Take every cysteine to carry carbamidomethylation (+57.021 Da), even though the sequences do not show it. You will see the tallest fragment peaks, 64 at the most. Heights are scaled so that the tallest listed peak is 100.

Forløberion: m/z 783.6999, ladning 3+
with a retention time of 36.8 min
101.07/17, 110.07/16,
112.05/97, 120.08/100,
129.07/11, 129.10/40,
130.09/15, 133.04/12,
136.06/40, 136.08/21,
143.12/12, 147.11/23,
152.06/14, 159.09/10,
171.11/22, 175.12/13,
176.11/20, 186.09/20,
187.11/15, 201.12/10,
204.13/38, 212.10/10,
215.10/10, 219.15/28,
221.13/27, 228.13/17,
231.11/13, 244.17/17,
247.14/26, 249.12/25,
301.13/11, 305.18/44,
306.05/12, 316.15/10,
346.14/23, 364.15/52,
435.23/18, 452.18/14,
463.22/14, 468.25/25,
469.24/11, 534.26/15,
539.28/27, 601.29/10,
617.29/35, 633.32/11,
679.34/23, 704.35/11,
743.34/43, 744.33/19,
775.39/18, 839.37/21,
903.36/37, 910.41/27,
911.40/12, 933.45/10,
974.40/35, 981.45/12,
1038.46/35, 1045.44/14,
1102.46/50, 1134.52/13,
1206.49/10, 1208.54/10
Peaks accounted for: 147.11 y1; 204.13 y2; 305.18 y3; 468.25 y4; 539.28 y5; 743.34 y7; 903.36 y8; 452.18 y8++; 974.40 y9; 1045.44 y10; 1102.46 y11; 249.12 b2; 364.15 b3; 463.22 b4; 534.26 b5; 1134.52 b12; 129.10 y1-H2O; 130.09 y1-NH3; 187.11 y2-NH3; 679.34 y7-CH4SO; 839.37 y8-CH4SO; 910.41 y9-CH4SO; 981.45 y10-CH4SO; 1038.46 y11-CH4SO; 231.11 b2-H2O; 346.14 b3-H2O; 617.29 b6-H2O; 221.13 a2; 129.07 int GA; 143.12 int VA-CO; 171.11 int VA; 186.09 int GQ; 201.12 int SL; 215.10 int DV; 228.13 int GLG; 316.15 int TDV; 101.07 immonium Q; 120.08 immonium F; 133.04 immonium C(cam); 136.08 immonium Y
Proposed sequence: FTDVATGSLGQGLGAACGM(+15.99)AYTGK
P(correct): 0.99
Mods: oxidation on M19
Calculated monoisotopic mass: 2348.0777 Da
Mass error: +0.1 ppm
Source protein: Transketolase (TKT, P29401)
Location: 117-140
Organism: Homo sapiens
Stretches of unproven order: F1-T2, T6-G12, G18-M19

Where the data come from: Origin (species): Homo sapiens. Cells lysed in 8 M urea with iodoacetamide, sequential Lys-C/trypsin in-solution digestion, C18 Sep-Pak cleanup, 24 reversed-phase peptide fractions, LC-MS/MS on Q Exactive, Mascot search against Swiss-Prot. Recorded for this sample: run type: fraction series; strain: HCCLM3; material: cells; health: hepatocellular carcinoma; method: Q Exactive, data-dependent LC-MS/MS. Ion dissociation was performed by HCD.